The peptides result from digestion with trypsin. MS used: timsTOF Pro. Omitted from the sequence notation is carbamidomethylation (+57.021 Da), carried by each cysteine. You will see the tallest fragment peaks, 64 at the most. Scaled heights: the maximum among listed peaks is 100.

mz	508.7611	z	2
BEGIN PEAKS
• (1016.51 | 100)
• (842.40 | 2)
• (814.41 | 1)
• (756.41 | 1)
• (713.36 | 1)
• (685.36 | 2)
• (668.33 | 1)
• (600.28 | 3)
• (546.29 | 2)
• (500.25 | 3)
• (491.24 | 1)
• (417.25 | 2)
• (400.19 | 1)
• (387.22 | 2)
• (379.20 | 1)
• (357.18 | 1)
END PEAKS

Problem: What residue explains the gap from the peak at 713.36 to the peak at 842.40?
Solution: The step is 129.04; glutamate (E) has residue mass 129.04 and matches it.

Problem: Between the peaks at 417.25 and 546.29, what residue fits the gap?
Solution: The difference is 129.04, which corresponds to glutamate (E), residue mass 129.04.

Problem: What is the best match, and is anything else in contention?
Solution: AGDRAELER 0.99

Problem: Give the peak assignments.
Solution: 357.18 -> b7 2+ | 387.22 -> y6 2+ | 400.19 -> b4 | 417.25 -> y3 | 500.25 -> prec-NH3 2+ | 546.29 -> y4 | 600.28 -> b6 | 713.36 -> b7 | 756.41 -> y6-NH3 | 814.41 -> a8 | 842.40 -> b8 | 1016.51 -> prec

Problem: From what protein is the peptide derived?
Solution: Uncharacterized protein (BruAb1_1196, Q57CV0), residues 104 to 112.

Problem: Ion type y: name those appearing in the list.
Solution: y3, y4 and y6.

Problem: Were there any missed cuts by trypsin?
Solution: 1, located after R4.

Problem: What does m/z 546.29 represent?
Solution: The ion observed at m/z 546.29 is y4. It represents the last 4 residues (ELER), charge 1+.